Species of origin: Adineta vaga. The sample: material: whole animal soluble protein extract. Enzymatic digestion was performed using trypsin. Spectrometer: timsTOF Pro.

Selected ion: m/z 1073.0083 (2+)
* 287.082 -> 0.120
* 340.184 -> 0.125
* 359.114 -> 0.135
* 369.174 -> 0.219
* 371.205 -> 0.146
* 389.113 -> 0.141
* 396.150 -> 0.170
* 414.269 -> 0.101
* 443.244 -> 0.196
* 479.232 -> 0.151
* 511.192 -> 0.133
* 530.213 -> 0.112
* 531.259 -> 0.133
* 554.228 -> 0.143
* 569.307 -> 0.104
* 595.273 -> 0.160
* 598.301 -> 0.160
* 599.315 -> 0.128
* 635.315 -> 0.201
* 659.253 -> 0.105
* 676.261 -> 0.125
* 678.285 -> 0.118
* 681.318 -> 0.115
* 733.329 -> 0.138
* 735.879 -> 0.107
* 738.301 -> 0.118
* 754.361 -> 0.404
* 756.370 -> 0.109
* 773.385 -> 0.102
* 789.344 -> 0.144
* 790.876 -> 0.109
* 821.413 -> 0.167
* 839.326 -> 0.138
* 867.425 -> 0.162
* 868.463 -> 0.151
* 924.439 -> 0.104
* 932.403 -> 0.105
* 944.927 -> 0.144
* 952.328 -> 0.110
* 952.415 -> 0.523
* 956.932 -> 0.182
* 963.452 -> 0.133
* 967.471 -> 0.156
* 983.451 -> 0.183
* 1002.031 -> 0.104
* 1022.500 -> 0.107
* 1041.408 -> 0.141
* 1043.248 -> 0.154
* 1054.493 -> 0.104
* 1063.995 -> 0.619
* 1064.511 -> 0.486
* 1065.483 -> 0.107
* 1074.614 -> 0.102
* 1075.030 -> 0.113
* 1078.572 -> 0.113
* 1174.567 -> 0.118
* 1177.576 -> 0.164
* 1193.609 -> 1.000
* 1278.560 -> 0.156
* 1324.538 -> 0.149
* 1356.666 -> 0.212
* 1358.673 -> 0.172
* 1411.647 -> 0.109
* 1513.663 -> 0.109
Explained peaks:
443.244	y4
754.361	y7
1193.609	y11
1356.666	y12
676.261	b6
789.344	b7
952.415	b8
1278.560	b11
369.174	b4-H2O
1063.995	precursor-H2O²⁺
1064.511	precursor-NH3²⁺
Hits:
1. ELGSC(cam)EIYPQTLSHSPNGR (90%)
Modifications: carbamidomethylation on C5
Theoretical neutral mass: 2143.9957 Da
Mass error: +3.0 ppm
Explained intensity: 37%
Cleavages seen: 6 of 18
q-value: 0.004
Observed mass: 2144.002 Da
Order not shown by the fragments: E1-E6, P9-T11, S13-S15, P16-R19